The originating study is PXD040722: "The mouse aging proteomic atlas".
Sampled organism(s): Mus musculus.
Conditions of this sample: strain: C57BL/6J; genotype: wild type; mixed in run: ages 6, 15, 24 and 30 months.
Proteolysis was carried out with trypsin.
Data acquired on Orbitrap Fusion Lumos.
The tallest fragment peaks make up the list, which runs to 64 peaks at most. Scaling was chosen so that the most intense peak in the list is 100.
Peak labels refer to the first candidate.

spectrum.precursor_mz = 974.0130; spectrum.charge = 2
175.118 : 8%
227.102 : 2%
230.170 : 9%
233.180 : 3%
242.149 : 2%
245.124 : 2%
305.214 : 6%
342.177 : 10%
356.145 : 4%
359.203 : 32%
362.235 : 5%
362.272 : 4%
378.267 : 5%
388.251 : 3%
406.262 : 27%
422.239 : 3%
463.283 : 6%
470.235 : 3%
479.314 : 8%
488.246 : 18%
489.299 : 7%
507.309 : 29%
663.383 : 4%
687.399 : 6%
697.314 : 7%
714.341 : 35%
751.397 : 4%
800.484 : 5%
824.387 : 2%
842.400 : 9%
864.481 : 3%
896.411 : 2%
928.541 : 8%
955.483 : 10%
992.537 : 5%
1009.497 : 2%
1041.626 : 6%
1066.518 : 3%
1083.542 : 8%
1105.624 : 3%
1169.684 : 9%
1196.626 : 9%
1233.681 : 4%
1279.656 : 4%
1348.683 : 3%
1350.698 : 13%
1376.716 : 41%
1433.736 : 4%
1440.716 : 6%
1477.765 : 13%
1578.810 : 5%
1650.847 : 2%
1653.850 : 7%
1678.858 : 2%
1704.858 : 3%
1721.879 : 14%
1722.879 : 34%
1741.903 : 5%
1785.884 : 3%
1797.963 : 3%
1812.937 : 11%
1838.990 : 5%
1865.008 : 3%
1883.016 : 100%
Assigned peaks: [(1376.72, "y12-CH4SO"), (714.34, "y6"), (359.20, "y3"), (507.31, "b2"), (406.26, "b1"), (488.25, "y4"), (1477.77, "y13-CH4SO"), (342.18, "y3-NH3"), (955.48, "y8"), (1169.68, "b8-CH4SO"), (1196.63, "y10"), (842.40, "y7"), (928.54, "b6-CH4SO"), (1083.54, "y9"), (175.12, "y1"), (479.31, "a2"), (697.31, "y6-NH3"), (489.30, "b2-H2O"), (1041.63, "b7-CH4SO"), (687.40, "b4-CH4SO"), (305.21, "tag ion"), (1440.72, "y12"), (378.27, "a1"), (800.48, "b5-CH4SO"), (992.54, "b6"), (751.40, "b4"), (356.15, "int(PEE)"), (1279.66, "y11-CH4SO"), (1233.68, "b8"), (864.48, "b5"), (1105.62, "b7"), (470.24, "y4-H2O"), (1066.52, "y9-NH3"), (245.12, "y2-NH3"), (242.15, "int(LQ)"), (227.10, "int(PE)"), (824.39, "y7-H2O")]
Sequences that fit: {"[+304.2071]-TTPM[+15.9949]LQLQPEEPSR": 0.99}
Calculated mass: 1946.0104 Da | Share of listed intensity explained: 58% | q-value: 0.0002 | Precursor neutral mass: 1946.011 Da | Order not fixed by the main ion series: P3-M4, P9-E10, P12-S13